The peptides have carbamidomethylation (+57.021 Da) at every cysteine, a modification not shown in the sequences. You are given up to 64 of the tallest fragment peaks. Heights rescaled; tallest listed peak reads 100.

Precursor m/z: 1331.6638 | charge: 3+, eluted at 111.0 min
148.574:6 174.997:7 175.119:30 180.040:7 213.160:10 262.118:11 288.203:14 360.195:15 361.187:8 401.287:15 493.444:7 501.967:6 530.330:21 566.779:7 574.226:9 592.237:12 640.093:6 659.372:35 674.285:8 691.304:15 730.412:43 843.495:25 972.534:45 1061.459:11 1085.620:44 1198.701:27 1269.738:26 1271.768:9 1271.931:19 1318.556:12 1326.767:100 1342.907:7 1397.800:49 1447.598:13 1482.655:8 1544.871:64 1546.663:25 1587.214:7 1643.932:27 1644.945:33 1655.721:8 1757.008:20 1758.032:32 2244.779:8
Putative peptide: M[+15.9949]IVMASHM[+15.9949]QEQEVGDGTNFVLVFAGALLELAEELLR
P(correct): 0.50
Could also be: M[+15.9949]IVM[+15.9949]ASHMQEQEVGDGTNFVLVFAGALLELAEELLR, 0.40; MIVM[+15.9949]ASHM[+15.9949]QEQEVGDGTNFVLVFAGALLELAEELLR, 0.05
Too few site-determining ions to place the modification firmly.
Protein: T-complex protein 1 subunit theta (CCT8, P50990)
Neutral mass: 3991.970 Da
Identified fragments under the best match:
175.119 → y1
213.160 → int. IV
262.118 → int. NF
288.203 → y2
360.195 → b3
361.187 → int. NFV
401.287 → y3
530.330 → y4
659.372 → y5
730.412 → y6
843.495 → y7
972.534 → y8
1061.459 → b9
1085.620 → y9
1198.701 → y10
1269.738 → y11
1318.556 → b11
1326.767 → y12
1397.800 → y13
1447.598 → b12
1544.871 → y14
1546.663 → b13
1643.932 → y15
1644.945 → y15 iso1
1757.008 → y16

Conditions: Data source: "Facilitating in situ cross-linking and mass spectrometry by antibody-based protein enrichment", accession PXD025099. organism=Homo sapiens. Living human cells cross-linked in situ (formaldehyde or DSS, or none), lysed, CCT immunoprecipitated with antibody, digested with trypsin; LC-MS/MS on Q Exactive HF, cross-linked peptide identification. Recorded for this sample: treatment: no cross-linker; extract: anti-CCT antibody immunoprecipitation. The proteins had been digested by trypsin. Fragmentation: HCD; instrument: Q Exactive HF.